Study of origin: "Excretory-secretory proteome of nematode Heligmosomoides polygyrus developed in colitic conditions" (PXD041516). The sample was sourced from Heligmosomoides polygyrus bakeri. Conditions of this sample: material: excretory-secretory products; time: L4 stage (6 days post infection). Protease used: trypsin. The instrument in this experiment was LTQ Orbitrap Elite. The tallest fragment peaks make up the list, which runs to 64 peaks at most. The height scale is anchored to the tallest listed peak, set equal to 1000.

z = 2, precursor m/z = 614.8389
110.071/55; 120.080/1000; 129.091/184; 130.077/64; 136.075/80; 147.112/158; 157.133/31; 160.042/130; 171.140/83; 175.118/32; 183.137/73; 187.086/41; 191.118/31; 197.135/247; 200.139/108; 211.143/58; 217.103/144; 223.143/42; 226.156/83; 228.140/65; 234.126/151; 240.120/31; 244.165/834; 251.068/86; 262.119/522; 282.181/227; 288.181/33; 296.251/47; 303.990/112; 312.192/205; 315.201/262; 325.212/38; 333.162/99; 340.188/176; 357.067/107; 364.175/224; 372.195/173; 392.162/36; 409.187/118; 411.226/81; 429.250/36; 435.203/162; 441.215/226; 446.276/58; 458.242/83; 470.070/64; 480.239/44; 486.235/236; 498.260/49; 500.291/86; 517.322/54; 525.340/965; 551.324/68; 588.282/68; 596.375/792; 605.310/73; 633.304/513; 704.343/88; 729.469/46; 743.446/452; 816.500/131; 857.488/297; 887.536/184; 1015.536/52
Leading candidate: [-17.0265]-QIFNFAPLAPK (prob. 0.99)
Molecular formula: C61H89N13O14
Monoisotopic mass: 1227.6652 Da
Matched intensity: 64%
Cleavages seen: 7 of 10
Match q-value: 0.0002
Source protein: DUF4794 domain-containing protein (HPBE_LOCUS426, A0A183F2Q1)
Protein positions: 71-81
Observed mass: 1227.663 Da
What each peak is:
immonium F	120.080
y1	147.112
PL internal	211.143
y2-H2O	226.156
FN-CO internal	234.126
y2	244.165
FN internal	262.119
APL internal	282.181
y3	315.201
b3	372.195
FNF internal	409.187
y8++	429.250
a4	458.242
b4	486.235
y5	525.340
y6	596.375
a5	605.310
b5	633.304
b6	704.343
y7	743.446
y8	857.488